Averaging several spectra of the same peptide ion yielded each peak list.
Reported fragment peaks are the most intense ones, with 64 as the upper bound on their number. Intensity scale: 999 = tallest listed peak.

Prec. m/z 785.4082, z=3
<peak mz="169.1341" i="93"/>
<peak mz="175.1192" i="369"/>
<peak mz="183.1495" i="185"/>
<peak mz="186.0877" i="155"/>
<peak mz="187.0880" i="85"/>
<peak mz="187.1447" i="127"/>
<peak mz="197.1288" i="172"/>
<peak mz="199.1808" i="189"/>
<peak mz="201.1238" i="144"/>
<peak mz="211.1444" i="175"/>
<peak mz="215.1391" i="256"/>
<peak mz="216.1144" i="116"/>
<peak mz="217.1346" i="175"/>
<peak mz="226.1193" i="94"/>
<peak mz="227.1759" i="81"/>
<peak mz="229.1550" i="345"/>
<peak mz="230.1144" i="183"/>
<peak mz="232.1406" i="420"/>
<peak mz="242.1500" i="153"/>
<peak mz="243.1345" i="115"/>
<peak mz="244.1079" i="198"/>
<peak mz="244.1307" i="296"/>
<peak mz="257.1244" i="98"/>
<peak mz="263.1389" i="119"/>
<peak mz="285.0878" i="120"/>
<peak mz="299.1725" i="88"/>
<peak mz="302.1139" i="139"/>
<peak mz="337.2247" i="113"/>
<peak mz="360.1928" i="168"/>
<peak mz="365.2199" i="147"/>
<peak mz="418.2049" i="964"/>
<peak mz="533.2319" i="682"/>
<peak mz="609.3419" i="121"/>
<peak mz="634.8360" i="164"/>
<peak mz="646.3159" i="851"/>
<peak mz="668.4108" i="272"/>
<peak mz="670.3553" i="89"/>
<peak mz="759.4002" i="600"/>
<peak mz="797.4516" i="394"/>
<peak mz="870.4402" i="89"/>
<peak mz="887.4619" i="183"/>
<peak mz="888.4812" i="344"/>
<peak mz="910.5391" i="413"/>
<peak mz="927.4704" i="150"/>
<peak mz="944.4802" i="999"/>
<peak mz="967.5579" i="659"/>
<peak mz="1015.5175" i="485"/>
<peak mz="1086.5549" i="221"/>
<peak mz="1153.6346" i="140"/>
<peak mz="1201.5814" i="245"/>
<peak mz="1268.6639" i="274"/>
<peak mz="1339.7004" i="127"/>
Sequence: ILRGLDELGWDAAGQLIDGEGR (firm)
Modifications: none; Formula: C102H164N30O34; Monoisotopic mass: 2353.2026 Da; Matched intensity: 75%; Cleavages seen: 16 of 21; Source protein: Bifunctional glutathionylspermidine synthetase/amidase (gss, P0AES0); Position in protein: 412-433; Organism: Escherichia coli; Order not shown by the fragments: R3-D6, G19-E20
What each peak is: 175.1192 is y1; 186.0877 is internal GQ; 199.1808 is a2; 215.1391 is internal EL-CO; 216.1144 is internal GW-CO; 227.1759 is b2; 232.1406 is y2; 242.1500 is internal QL; 243.1345 is internal EL; 244.1079 is internal GW; 257.1244 is internal AGQ; 299.1725 is internal GQL; 302.1139 is internal WD; 418.2049 is y4; 533.2319 is y5; 634.8360 is b11++; 646.3159 is y6; 668.4108 is b6; 670.3553 is b12++; 759.4002 is y7; 797.4516 is b7; 870.4402 is y8-NH3; 887.4619 is y8; 910.5391 is b8; 944.4802 is y9; 967.5579 is b9; 1015.5175 is y10; 1086.5549 is y11; 1153.6346 is b10; 1201.5814 is y12; 1268.6639 is b11; 1339.7004 is b12

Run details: The sample material stems from Escherichia coli. MS2 fragmentation method: HCD.